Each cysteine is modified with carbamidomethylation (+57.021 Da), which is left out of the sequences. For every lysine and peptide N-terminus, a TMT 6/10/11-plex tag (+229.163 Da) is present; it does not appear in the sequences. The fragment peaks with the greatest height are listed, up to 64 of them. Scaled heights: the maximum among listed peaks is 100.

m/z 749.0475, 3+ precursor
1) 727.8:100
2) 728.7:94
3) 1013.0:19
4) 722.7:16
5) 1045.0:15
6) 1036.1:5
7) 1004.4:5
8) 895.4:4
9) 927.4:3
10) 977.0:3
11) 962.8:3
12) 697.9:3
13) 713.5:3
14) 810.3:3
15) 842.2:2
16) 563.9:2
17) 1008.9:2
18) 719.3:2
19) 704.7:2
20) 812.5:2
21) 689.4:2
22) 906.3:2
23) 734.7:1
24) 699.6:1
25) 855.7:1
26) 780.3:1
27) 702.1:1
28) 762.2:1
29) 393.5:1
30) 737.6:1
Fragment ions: none
Peptide matches: no reliable match
Neutral mass: 2244.121 Da

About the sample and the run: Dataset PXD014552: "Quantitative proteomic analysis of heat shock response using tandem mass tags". The material is from Saccharomyces cerevisiae. Yeast proteome changes during the heat shock response were quantified with TMT 2-plex labelling to assess the precision of peptide-level quantitation using multinotch MS3. Each labelled mix combines two conditions, was fractionated by basic-pH reversed-phase chromatography, and was analysed as a series of fractions; three such experiments were run. Low-resolution MS/MS; allow 0.5 m/z on fragment masses.